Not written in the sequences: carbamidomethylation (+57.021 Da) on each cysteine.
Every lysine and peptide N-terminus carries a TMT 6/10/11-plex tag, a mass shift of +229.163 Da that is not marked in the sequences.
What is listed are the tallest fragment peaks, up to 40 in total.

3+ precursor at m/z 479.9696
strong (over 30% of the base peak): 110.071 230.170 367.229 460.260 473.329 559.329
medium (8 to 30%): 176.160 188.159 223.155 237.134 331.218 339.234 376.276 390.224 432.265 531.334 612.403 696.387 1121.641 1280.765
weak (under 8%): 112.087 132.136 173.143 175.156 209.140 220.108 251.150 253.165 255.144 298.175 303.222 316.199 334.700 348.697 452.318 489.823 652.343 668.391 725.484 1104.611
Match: TEVHIRPK
Estimated confidence: 99%
Other contenders: nothing close
Modifications: only the fixed ones; Elemental formula: C59[13C]8H114N16[15N]2O16; Matched intensity: 72%; Bond coverage: 6 of 7; From protein: Cytosol aminopeptidase (LAP3, P28838); Protein positions: 230-237; Species: Homo sapiens; Neutral mass: 1436.887 Da; Order taken from the database: I5-R6
Matched peaks: Imm-H at 110.071, Imm-R-NH3 at 112.087, VH-CO internal at 209.140, HI-CO internal at 223.155, whole tag at 230.170, VH internal at 237.134, HI internal at 251.150, a(1) at 303.222, b(1) at 331.218, b(4)(2+) at 348.697, y(1) at 376.276, a(2) at 432.265, b(2) at 460.260, y(2) at 473.329, y(6)(2+) at 489.823, a(3) at 531.334, b(3) at 559.329, y(3)-NH3 at 612.403, a(4) at 668.391, b(4) at 696.387, y(4)-NH3 at 725.484

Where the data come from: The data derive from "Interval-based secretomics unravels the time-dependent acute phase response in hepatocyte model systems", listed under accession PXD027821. Material from Homo sapiens was analysed. Recorded for this sample: material: secretome (cell culture supernatant). Peptides were generated by digestion with trypsin. Data were collected on Q Exactive.